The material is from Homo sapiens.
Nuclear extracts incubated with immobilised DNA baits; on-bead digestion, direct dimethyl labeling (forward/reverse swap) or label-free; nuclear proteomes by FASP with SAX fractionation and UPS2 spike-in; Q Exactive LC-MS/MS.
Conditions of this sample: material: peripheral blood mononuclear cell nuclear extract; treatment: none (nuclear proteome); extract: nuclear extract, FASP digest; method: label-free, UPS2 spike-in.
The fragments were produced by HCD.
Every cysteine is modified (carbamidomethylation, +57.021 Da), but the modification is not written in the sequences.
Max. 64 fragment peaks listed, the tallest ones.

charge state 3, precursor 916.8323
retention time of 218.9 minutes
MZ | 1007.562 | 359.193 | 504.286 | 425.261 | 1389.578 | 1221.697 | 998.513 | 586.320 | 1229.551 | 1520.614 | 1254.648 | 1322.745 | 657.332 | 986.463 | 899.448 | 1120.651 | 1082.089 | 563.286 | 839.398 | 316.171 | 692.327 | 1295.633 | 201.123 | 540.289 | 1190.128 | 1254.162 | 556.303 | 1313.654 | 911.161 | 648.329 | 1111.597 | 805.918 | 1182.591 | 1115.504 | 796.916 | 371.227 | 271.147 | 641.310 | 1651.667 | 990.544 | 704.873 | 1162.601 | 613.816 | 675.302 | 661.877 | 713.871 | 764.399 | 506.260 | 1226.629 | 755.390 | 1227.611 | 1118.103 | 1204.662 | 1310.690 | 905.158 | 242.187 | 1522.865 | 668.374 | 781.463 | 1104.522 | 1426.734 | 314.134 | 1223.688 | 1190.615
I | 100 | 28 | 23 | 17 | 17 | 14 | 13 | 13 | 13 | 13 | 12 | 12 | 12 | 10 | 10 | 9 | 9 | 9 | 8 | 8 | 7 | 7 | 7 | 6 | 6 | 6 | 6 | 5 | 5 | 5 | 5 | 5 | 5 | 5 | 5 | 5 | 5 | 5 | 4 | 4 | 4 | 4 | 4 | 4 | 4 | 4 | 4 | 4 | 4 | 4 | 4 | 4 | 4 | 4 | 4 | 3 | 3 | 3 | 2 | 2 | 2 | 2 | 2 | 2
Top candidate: KLEGSAPTDVLDSLTTIPELKDHLR (prob. 99%)
Precursor mass error: +1.7 ppm
Intensity explained: 67%
Protein match: Fermitin family homolog 3 (FERMT3, Q86UX7)
Position in protein: 333-357
Residues the ladder does not order: G4-A6, P7-D9, P18-E19, H23-R25
Assigned peaks: {"1007.562": "y8", "504.286": "y8^2+", "425.261": "y3", "1221.697": "y10", "998.513": "b10", "586.320": "b6", "1322.745": "y11", "657.332": "b13^2+", "899.448": "b9", "1120.651": "y9", "1082.089": "y19^2+", "1295.633": "b13-18", "201.123": "int. SL", "540.289": "y4", "1254.162": "y23^2+", "556.303": "b11^2+", "1313.654": "b13", "911.161": "prec-17^3+", "648.329": "b13-18^2+", "1111.597": "b11", "805.918": "b16-18^2+", "371.227": "b3", "641.310": "int. PTDVLD", "990.544": "y8-17", "704.873": "b14-18^2+", "1162.601": "b22^2+", "613.816": "b12^2+", "661.877": "y11^2+", "713.871": "b14^2+", "764.399": "b15^2+", "1226.629": "b12", "755.390": "b15-18^2+", "1204.662": "y10-17", "1310.690": "y24^2+", "242.187": "b2", "1522.865": "y13", "668.374": "y5", "781.463": "y6", "1426.734": "b14", "314.134": "int. PTD"}